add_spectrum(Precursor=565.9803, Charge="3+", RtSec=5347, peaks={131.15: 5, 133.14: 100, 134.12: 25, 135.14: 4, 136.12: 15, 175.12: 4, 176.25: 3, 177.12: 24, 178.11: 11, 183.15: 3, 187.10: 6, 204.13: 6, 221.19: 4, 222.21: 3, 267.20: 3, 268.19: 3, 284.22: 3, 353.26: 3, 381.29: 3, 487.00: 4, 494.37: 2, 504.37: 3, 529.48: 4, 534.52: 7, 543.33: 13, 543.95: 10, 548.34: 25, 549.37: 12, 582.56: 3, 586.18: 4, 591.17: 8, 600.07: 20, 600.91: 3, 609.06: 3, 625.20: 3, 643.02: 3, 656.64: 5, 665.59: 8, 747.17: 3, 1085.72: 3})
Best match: QKHPTIPIGLLMYAN
Confidence in the match: 99%
Formula: C78H126N20O20S
Theoretical neutral mass: 1694.9178 Da
Mass error: +0.7 ppm
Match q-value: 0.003
Order taken from the database: Q1-I6, P7-G9
Annotated peaks: 133.14 y1, 136.12 immonium Y, 187.10 y2-NH3, 204.13 y2, 353.26 b6(2+), 487.00 b9(2+), 534.52 b10-H2O(2+), 543.33 b10(2+), 600.07 b11(2+), 665.59 b12(2+), 747.17 b13(2+), 1085.72 b10

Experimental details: Cleavage enzyme: trypsin. Instrument: Orbitrap Fusion; fragmentation: HCD. Fragment tolerance: 0.5 m/z.